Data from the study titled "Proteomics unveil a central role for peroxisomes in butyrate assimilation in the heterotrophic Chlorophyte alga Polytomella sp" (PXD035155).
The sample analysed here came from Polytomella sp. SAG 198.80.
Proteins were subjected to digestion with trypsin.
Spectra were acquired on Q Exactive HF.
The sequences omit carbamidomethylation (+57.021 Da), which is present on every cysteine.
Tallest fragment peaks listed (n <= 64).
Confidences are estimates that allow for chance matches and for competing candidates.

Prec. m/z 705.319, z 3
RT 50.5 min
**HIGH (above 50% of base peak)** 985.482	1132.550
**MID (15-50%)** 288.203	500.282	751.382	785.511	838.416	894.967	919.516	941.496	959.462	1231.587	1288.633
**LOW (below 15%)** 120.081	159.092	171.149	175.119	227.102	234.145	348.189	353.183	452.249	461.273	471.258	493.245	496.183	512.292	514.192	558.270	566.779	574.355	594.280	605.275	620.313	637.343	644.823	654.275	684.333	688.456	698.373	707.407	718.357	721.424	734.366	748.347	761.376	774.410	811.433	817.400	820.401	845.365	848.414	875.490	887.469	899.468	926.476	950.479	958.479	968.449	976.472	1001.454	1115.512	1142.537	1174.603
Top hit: ETWDM[+15.9949]FGVFFSNHPDLR, probability 99%
Chemical formula: C97H132N24O28S
Monoisotopic mass: 2112.9364 Da
Share of listed intensity explained: 51%
Cleavages seen: 10 of 16
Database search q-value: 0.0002
Residues the ladder does not order: E1-M5, G7-V8, P14-D15
Fragment matches:
| m/z | ion |
|---|---|
| 1132.550 | y9 |
| 985.482 | y8 |
| 838.416 | y7 |
| 1288.633 | y11 |
| 288.203 | y2 |
| 500.282 | y4 |
| 751.382 | y6 |
| 820.401 | y7-H2O |
| 637.343 | y5 |
| 159.092 | Imm-W |
| 566.779 | y9^2 |
| 718.357 | y12^2 |
| 514.192 | b4-H2O |
| 644.823 | y11^2 |
| 968.449 | y8-NH3 |
| 120.081 | Imm-F |
| 493.245 | y8^2 |
| 175.119 | y1 |
| 620.313 | y5-NH3 |
| 558.270 | y9-NH3^2 |